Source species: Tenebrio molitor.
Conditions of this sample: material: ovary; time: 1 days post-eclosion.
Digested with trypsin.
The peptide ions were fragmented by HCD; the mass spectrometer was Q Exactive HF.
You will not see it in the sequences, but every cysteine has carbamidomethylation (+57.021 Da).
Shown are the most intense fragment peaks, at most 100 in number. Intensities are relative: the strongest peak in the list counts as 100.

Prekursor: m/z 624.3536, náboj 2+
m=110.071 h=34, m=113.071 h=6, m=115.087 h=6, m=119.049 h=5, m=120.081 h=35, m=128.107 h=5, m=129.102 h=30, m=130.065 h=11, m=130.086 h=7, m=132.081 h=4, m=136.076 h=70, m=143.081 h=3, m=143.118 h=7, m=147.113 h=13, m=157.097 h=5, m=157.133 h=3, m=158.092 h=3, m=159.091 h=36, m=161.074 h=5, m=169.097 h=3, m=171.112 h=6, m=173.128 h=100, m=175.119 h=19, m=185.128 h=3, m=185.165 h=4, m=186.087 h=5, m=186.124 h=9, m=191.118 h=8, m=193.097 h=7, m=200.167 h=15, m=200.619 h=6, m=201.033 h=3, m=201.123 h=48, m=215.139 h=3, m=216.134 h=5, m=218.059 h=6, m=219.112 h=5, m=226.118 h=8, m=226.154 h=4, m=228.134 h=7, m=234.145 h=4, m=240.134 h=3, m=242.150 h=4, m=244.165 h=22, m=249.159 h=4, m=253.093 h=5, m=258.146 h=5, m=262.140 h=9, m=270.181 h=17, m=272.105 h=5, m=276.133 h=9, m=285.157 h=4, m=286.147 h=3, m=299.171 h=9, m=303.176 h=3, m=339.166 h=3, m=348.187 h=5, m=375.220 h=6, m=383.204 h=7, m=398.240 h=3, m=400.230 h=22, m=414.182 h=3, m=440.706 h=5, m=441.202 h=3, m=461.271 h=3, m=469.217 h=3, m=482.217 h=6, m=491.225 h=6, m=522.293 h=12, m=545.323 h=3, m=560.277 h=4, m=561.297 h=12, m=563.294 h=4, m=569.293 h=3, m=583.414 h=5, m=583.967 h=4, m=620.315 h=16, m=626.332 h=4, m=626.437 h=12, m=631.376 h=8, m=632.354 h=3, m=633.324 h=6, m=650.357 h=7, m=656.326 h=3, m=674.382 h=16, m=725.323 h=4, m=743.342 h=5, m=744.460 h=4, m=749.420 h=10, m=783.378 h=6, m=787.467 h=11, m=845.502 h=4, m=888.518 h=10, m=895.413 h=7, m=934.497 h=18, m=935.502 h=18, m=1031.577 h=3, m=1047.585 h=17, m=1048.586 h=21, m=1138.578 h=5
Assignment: TVLGQVQFLDK
Assignment confidence: firm
Modified residues: none; Calculated monoisotopic mass: 1246.6921 Da; Mass error: +0.4 ppm; Share of listed intensity explained: 39%; Residues the ladder does not order: T1-V2, G4-Q5
Interpreted peaks: 120.081 -> imm(F) | 129.102 -> y1-H2O | 130.086 -> y1-NH3 | 147.113 -> y1 | 173.128 -> a2 | 201.123 -> b2 | 262.140 -> y2 | 270.181 -> internal VLG | 285.157 -> internal GQV | 299.171 -> internal LGQ | 375.220 -> y3 | 398.240 -> internal VLGQ | 522.293 -> y4 | 633.324 -> y5-NH3 | 650.357 -> y5 | 749.420 -> y6 | 934.497 -> y8 | 935.502 -> y8 isotope | 1047.585 -> y9 | 1048.586 -> y9 isotope
Probably co-isolated: AFGVHDQSHSFQFHHDQFWYGYPQR/5 at m/z 625.08, with 175.119 -> y1 | 219.112 -> b2 | 276.133 -> b3 | 303.176 -> y2 | 400.230 -> y3 | 563.294 -> y4 | 620.315 -> y5 | 783.378 -> y6